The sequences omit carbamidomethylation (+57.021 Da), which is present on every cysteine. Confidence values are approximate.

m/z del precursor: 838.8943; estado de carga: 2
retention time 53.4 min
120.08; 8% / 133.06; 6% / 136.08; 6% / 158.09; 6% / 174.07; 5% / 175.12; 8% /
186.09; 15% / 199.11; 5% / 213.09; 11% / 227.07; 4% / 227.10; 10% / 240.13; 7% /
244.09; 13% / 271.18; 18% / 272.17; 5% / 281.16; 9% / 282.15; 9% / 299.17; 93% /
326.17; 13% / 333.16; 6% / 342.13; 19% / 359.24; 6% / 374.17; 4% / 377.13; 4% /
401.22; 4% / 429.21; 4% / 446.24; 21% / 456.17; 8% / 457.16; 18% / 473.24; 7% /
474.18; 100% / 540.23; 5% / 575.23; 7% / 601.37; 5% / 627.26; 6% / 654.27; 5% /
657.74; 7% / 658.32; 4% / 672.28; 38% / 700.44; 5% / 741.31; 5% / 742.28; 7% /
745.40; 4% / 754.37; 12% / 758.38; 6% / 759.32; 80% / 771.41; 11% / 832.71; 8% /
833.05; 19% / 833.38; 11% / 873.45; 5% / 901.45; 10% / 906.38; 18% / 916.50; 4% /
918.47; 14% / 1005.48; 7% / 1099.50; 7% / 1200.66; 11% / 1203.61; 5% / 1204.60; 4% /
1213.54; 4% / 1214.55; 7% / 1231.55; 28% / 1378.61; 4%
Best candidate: NALFPEVFSPTPDEN 0.99
Modifications: none | Precursor mass error: +0.6 ppm | Backbone bonds with an ion: 10 of 14 | Organism: Homo sapiens | Residues whose order the peaks leave open: N1-A2, P5-V7, D13-E14
Fragment assignments: 133.06: y(1)+; 377.13: y(3)+; 474.18: y(4)+; 575.23: y(5)+; 672.28: y(6)+; 759.32: y(7)+; 906.38: y(8)+; 1231.55: y(11)+; 1378.61: y(12)+; 186.09: b(2)+; 299.17: b(3)+; 446.24: b(4)+; 771.41: b(7)+; 918.47: b(8)+; 1203.61: b(11)+; 244.09: y(2)-H2O+; 456.17: y(4)-H2O+; 457.16: y(4)-NH3+; 654.27: y(6)-H2O+; 741.31: y(7)-H2O+; 742.28: y(7)-NH3+; 1213.54: y(11)-H2O+; 281.16: b(3)-H2O+; 282.15: b(3)-NH3+; 429.21: b(4)-NH3+; 754.37: b(7)-NH3+; 901.45: b(8)-NH3+; 158.09: a(2)+; 271.18: a(3)+; 199.11: internal PT; 213.09: internal PD; 227.10: internal PE; 326.17: internal PEV; 342.13: internal PDE; 374.17: internal FPE; 473.24: internal FPEV; 540.23: internal PTPDE; 120.08: Imm-F

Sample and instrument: Sample source (organism): Homo sapiens. MS2 fragmentation method: HCD.